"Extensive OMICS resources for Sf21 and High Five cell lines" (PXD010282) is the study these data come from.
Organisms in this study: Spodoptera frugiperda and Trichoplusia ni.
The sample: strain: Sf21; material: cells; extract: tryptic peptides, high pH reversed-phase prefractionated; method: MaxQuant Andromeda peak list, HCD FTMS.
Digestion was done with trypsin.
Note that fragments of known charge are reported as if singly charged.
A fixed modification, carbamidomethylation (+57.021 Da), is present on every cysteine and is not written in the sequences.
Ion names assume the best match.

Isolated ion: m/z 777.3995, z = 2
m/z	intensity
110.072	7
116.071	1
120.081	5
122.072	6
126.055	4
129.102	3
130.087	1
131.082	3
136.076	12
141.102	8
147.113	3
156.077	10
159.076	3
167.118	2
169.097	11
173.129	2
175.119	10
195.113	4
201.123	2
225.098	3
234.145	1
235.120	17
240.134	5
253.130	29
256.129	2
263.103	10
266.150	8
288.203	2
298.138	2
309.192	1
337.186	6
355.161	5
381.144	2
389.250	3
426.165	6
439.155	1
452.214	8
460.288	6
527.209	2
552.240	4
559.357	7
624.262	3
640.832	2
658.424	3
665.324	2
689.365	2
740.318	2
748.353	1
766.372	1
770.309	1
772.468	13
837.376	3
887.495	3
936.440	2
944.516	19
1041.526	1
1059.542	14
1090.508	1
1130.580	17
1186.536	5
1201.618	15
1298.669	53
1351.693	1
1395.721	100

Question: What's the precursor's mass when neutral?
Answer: 1552.784 Da; that is (m/z − 1.00728) times 2.

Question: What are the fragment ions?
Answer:
* 175.12 = y(1) +R
* 288.20 = y(2) +L
* 389.25 = y(3) +T
* 460.29 = y(4) +A
* 559.36 = y(5) +V
* 658.42 = y(6) +V
* 772.47 = y(7) +N
* 887.50 = y(8) +D
* 944.52 = y(9) +G
* 1059.54 = y(10) +D
* 1130.58 = y(11) +A
* 1201.62 = y(12) +A
* 1298.67 = y(13) +P
* 1395.72 = y(14) +P
* 159.08 = b(2) +SA
* 256.13 = b(3) +P
* 1041.53 = y(10)-H2O
* 640.83 = y(13)-H2O^2
* 689.37 = y(14)-H2O^2
* 131.08 = a(2)
* 141.10 = internal AP-CO
* 167.12 = internal PP-CO
* 169.10 = internal AP
* 195.11 = internal PP
* 240.13 = internal PAA
* 266.15 = internal APP
* 337.19 = internal APPA
* 355.16 = internal PAAD
* 452.21 = internal PPAAD
* 527.21 = internal PAADGD

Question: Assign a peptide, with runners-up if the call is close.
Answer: SAPPAADGDNVVATLR (confidence 99%)

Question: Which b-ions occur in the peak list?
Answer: b2 and b3.

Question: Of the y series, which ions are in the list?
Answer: y1, y2, y3, y4, y5, y6, y7, y8, y9, y10, y11, y12, y13 and y14.

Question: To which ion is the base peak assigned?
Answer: m/z 1395.721 = y(14); the last 14 residues (PPAADGDNVVATLR), charge 1+.